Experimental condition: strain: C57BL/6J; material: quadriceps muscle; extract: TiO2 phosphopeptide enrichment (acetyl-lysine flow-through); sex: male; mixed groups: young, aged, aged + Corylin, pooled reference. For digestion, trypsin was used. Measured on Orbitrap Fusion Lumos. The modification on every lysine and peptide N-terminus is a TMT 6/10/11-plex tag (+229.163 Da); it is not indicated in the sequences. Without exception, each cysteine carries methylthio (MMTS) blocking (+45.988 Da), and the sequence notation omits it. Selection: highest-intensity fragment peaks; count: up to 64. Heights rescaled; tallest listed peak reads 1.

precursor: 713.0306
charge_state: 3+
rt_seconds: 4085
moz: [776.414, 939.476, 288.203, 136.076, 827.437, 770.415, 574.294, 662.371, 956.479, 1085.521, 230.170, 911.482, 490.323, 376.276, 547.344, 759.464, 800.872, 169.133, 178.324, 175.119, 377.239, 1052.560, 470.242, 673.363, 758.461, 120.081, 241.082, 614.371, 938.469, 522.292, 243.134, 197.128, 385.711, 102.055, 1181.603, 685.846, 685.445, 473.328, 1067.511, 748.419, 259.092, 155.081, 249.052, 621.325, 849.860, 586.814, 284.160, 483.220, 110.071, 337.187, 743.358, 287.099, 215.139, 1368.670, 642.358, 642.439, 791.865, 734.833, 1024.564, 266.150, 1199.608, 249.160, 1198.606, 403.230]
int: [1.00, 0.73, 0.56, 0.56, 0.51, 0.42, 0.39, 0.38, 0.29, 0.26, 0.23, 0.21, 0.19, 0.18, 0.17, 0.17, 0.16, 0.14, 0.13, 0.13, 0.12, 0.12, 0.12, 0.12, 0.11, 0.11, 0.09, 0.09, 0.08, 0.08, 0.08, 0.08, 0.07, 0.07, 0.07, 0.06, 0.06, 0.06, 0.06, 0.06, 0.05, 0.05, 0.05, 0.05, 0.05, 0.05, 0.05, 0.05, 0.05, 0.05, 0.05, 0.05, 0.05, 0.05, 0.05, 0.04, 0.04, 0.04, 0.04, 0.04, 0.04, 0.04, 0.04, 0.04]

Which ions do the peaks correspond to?
175.119 y(1)+; 288.203 y(2)+; 403.230 y(3)+; 574.294 y(5)+; 673.363 y(6)+; 337.187 y(6)++; 770.415 y(7)+; 385.711 y(7)++; 827.437 y(8)+; 956.479 y(9)+; 1085.521 y(10)+; 1198.606 y(11)+; 377.239 b(1)+; 490.323 b(2)+; 547.344 b(3)+; 662.371 b(4)+; 776.414 b(5)+; 939.476 b(6)+; 1052.560 b(7)+; 1181.603 b(8)+; 938.469 y(9)-H2O+; 1067.511 y(10)-H2O+; 748.419 a(5)+; 911.482 a(6)+; 1024.564 a(7)+; 155.081 int(GP); 169.133 int(PV-CO); 197.128 int(PV); 215.139 int(LE-CO); 241.082 int(EE-H2O); 243.134 int(LE); 259.092 int(EE); 287.099 int(GN[Deamidated]N); 483.220 int(PVGND); 102.055 immonium E; 120.081 immonium F; 136.076 immonium Y; 230.170 whole tag; 1199.608 y(11)+ iso1

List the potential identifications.
FLGN[Deamidated]NYLEEGPVGNDIR - 98%

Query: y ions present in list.
y1, y2, y3, y5, y6, y7, y8, y9, y10 and y11.

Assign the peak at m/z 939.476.
Identity of m/z 939.476: b(6)+ - the first 6 residues (FLGNNY), charge 1+.